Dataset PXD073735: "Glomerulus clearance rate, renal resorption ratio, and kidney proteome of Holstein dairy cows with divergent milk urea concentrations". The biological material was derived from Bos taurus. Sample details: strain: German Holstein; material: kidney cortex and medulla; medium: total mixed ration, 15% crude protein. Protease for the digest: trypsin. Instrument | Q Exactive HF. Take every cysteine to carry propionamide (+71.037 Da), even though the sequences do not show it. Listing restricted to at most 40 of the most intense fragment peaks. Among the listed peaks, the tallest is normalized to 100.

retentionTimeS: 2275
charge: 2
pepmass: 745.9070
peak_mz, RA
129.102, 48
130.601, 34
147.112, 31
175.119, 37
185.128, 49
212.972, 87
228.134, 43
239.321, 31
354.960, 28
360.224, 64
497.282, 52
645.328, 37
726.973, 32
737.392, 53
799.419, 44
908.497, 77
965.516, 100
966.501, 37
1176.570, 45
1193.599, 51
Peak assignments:
* 129.102 = y1-H2O
* 147.112 = y1
* 185.128 = b2
* 228.134 = internal IN
* 360.224 = y4
* 497.282 = y5
* 645.328 = y13-NH3²⁺
* 737.392 = prec-NH3²⁺
* 908.497 = y9
* 965.516 = y10
* 1176.570 = y12-NH3
* 1193.599 = y12
Peptide candidates:
* LAINNGPNSLHGGVK: secure
PTMs: none
Formula: C64H107N21O20
Calculated monoisotopic mass: 1489.8001 Da
Mass error: -0.5 ppm
Backbone bonds with an ion: 7 of 14
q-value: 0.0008
From protein: Galactose mutarotase (GALM, Q5EA79)
Location: 97-111
Taxon: Bos taurus
Neutral mass: 1489.799 Da
Stretches of unproven order: L1-A2, P7-L10, G12-V14